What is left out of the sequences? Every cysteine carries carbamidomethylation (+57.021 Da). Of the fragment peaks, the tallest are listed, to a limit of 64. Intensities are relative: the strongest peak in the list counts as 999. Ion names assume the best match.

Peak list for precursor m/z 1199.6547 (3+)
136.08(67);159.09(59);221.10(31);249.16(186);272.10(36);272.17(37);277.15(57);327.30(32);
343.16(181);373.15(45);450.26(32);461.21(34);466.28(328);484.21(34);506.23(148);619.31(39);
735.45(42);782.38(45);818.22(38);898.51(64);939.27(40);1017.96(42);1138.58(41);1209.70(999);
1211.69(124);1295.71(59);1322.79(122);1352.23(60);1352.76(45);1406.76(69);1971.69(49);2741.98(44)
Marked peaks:
272.17  y2 +PR
466.28  y4 +PP
735.45  y7 +GVL
898.51  y8 +Y
1209.70  y11 +PIT
1322.79  y12 +I
277.15  b2 +YL
506.23  b4 +ND
619.31  b5 +L
782.38  b6 +Y
1406.76  b11
249.16  a2
343.16  int LND
373.15  int AWD
136.08  imm Y
159.09  imm W
Best match: YLNDLYILELRPGSGVVAWDIPITYGVLPPPR
Confidence in the match: 90%
PTMs: none
Chemical formula: C171H262N40O45
Monoisotopic mass: 3595.9443 Da
Precursor error: -0.6 ppm
Species: Homo sapiens

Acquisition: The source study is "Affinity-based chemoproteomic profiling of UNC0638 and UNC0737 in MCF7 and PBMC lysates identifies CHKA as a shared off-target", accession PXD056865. The sample under study is from Homo sapiens. The peptides come from proteins digested with trypsin. The spectra were recorded on Q Exactive. Multiply charged fragments may be listed at their singly charged m/z, since the data were charge-deconvoluted.